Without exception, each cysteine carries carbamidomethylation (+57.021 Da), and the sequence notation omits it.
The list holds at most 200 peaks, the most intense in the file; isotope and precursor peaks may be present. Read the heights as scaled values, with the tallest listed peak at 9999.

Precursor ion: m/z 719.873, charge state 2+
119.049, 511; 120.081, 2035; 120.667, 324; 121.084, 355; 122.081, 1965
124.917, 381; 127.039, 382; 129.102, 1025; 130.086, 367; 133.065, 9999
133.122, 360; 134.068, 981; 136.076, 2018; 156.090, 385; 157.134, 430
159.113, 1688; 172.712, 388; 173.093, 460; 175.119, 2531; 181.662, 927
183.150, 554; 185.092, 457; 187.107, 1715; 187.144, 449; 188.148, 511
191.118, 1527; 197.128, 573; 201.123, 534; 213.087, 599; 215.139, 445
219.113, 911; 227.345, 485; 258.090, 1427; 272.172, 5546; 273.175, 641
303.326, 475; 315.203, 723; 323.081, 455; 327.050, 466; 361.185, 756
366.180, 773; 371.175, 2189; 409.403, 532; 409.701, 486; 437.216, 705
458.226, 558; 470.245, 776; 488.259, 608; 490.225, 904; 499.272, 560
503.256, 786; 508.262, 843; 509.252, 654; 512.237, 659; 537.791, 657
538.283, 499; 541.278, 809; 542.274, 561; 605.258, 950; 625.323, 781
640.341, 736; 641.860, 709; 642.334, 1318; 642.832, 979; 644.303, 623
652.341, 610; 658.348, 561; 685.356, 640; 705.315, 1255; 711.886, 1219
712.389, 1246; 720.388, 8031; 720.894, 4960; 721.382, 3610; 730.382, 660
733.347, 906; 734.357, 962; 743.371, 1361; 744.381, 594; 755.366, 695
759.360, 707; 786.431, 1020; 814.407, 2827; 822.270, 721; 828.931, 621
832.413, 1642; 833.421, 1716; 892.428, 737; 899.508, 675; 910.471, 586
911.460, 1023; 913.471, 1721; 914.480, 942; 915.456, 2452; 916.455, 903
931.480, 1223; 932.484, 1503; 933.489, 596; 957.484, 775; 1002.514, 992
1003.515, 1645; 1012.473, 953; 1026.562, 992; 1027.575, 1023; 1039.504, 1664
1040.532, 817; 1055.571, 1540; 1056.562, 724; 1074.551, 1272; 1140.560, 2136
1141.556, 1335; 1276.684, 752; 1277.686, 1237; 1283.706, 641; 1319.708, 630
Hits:
1) AFFAAVVKDEADR [high]
Modified residues: none
Chemical formula: C65H99N17O20
Monoisotopic mass: 1437.7252 Da
Explained intensity: 20%
Bonds covered: 10 of 12
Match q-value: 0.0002
Protein match: Probable transcriptional regulatory protein (Probably TetR-family) (Rv3295, P96900)
Protein positions: 58-70
Organism: Mycobacterium tuberculosis
Observed mass: 1437.731 Da
Assignments: y7-18 (814.407) | y1 (175.119) | Imm-F (120.081) | y8-18 (913.471) | y7 13C (833.421) | y7 (832.413) | a2 (191.118) | b9-17 (932.484) | y8 (931.480) | y9 (1002.514) | y5 (605.258) | y8-18 13C (914.480) | b2 (219.113) | y6 (733.347) | y4 (490.225) | b5 (508.262) | b3 (366.180) | y3 (361.185) | b4 (437.216) | b9-17 13C (933.489) | Imm-F 13C (121.084)

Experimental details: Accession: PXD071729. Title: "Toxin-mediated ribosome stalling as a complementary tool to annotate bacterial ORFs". Derived from Mycobacterium tuberculosis H37Rv. Protease: trypsin. The mass spectrometer used for acquisition was Orbitrap Eclipse.